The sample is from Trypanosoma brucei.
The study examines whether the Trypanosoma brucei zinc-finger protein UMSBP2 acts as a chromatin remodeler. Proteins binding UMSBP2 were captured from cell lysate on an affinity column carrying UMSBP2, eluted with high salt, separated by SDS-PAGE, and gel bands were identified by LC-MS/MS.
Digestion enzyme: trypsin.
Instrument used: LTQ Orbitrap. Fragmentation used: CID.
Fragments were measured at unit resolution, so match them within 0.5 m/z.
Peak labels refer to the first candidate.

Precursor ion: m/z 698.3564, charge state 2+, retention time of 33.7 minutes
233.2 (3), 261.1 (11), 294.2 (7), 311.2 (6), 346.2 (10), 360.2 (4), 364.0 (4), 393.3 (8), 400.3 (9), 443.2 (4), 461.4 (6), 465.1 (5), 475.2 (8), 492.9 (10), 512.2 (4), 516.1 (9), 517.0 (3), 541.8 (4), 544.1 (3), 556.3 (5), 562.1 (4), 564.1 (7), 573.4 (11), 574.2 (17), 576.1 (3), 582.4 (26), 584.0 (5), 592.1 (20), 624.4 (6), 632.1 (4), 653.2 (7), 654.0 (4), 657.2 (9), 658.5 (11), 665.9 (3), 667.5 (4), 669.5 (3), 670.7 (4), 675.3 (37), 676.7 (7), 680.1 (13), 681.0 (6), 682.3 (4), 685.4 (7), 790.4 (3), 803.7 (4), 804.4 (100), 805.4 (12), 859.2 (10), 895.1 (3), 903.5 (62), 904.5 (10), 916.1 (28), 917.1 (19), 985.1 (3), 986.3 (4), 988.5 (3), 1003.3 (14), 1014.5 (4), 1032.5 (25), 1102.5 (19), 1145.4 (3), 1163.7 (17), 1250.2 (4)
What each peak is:
233.2 b2
294.2 y2
346.2 b3-H2O
364.0 b3
393.3 y3
465.1 a4
475.2 b4-H2O
492.9 b4
564.1 a5
573.4 y10-H2O 2+
574.2 b5-H2O
582.4 y10 2+
592.1 b5
675.3 b6-H2O
685.4 y6-H2O
790.4 b7
804.4 y7
805.4 y7 iso1
903.5 y8
986.3 b9-NH3
1003.3 b9
1014.5 y9-H2O
1032.5 y9
1102.5 b10
1163.7 y10
Possible peptides:
1) MTMEVTPNVVFK, probability 0.99
Modified residues: none | Error: +3.2 ppm | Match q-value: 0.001 | Protein: Aconitate hydratase (Tb10.61.2880, Q388J9) | Species: Trypanosoma brucei